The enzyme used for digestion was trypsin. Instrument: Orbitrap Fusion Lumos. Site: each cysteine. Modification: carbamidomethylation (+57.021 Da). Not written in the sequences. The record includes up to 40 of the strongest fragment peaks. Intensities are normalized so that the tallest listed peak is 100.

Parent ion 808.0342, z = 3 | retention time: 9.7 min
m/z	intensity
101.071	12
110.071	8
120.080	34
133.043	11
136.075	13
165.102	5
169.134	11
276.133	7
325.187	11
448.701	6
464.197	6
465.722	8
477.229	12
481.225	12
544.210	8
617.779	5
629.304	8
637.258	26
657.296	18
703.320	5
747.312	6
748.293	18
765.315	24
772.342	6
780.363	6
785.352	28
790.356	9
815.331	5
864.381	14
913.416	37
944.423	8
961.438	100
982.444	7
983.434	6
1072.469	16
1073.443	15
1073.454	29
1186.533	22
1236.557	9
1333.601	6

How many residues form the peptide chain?
19 residues.

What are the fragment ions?
101.071 (imm. Q); 110.071 (imm. H); 120.080 (imm. F); 133.043 (imm. C(cam)); 136.075 (imm. Y); 276.133 (internal-FQ); 325.187 (internal-QPV); 448.701 (b7-NH3++); 477.229 (y4); 481.225 (y8++); 544.210 (b4); 629.304 (a5); 637.258 (y5); 657.296 (b5); 747.312 (y6-H2O); 748.293 (y6-NH3); 765.315 (y6); 785.352 (b6); 864.381 (y7); 913.416 (b7); 944.423 (y8-NH3); 961.438 (y8); 1072.469 (y9-NH3); 1073.443 (b8); 1186.533 (b9); 1236.557 (y10); 1333.601 (b10)

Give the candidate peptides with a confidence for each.
YQDHLQQCLFQPVQCSNEK, 99%